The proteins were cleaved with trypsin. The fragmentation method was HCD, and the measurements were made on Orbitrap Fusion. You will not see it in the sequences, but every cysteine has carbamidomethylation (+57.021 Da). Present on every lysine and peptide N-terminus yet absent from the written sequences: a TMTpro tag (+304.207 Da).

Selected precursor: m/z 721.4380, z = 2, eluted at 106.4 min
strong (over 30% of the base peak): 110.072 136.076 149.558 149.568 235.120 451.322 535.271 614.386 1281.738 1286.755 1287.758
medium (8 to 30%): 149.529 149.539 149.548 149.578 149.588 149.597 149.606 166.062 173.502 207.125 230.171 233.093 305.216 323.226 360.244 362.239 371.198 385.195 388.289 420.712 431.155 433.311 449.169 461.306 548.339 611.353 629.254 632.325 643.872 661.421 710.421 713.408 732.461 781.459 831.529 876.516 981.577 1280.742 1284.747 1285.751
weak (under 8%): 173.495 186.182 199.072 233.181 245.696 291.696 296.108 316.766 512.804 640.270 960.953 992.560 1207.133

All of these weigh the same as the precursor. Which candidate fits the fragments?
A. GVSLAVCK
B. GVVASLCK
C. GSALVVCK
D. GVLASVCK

Selected: A, GVSLAVCK. Matched b and y ions by option: 11 for A, 6 for B, 6 for C and 8 for D.

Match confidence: confident, 99%
Matched peaks: 451.322 y1, 611.353 y2, 710.421 y3, 781.459 y4, 981.577 y6, 362.239 b1, 461.306 b2, 548.339 b3, 661.421 b4, 732.461 b5, 831.529 b6, 433.311 a2, 305.216 whole tag